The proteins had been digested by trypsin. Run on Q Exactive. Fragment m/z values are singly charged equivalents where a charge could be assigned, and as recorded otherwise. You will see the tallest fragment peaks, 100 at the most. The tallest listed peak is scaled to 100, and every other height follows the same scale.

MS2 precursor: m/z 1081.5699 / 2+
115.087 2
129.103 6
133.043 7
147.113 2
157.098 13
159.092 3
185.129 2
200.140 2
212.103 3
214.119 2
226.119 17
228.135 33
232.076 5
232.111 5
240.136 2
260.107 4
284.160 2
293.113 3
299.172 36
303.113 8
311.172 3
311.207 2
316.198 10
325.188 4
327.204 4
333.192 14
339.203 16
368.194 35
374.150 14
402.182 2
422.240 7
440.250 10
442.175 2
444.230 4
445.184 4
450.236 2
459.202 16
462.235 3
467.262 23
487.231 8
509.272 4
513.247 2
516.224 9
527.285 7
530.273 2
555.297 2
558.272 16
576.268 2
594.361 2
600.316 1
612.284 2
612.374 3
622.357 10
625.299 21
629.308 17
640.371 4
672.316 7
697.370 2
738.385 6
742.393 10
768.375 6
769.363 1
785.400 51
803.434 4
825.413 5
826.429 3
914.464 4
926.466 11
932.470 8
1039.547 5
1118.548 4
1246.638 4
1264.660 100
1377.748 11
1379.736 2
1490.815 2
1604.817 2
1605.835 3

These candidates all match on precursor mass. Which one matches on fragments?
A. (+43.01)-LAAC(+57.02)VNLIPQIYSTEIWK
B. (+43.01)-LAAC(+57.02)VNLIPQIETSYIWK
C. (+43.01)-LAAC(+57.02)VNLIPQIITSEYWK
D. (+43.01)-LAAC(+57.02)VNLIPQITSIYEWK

Answer: D

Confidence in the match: 0.90
Ion assignments: 129.10: a1 | 133.04: immonium C(cam) | 147.11: y1 | 157.10: b1 | 159.09: immonium W | 200.14: a2 | 214.12: internal VN | 226.12: internal PQ | 228.14: b2 | 232.08: internal AC(+57.02) | 232.11: internal C(+57.02)V-CO | 260.11: internal C(+57.02)V | 293.11: internal YE | 299.17: b3 | 303.11: internal AAC(+57.02) | 327.20: internal VNL | 333.19: y2 | 339.20: internal IPQ | 374.15: internal C(+57.02)VN | 402.18: internal AAC(+57.02)V | 440.25: internal PQIT | 444.23: y3-H2O | 445.18: internal AC(+57.02)VN | 459.20: b4 | 462.24: y3 | 487.23: internal C(+57.02)VNL | 527.29: internal PQITS | 530.27: a5 | 558.27: b5 | 625.30: y4 | 640.37: internal PQITSI | 672.32: b6 | 738.39: y5 | 768.38: b7-NH3 | 785.40: b7 | 825.41: y6 | 926.47: y7 | 1039.55: y8 | 1246.64: y10-H2O | 1264.66: y10 | 1377.75: y11 | 1490.82: y12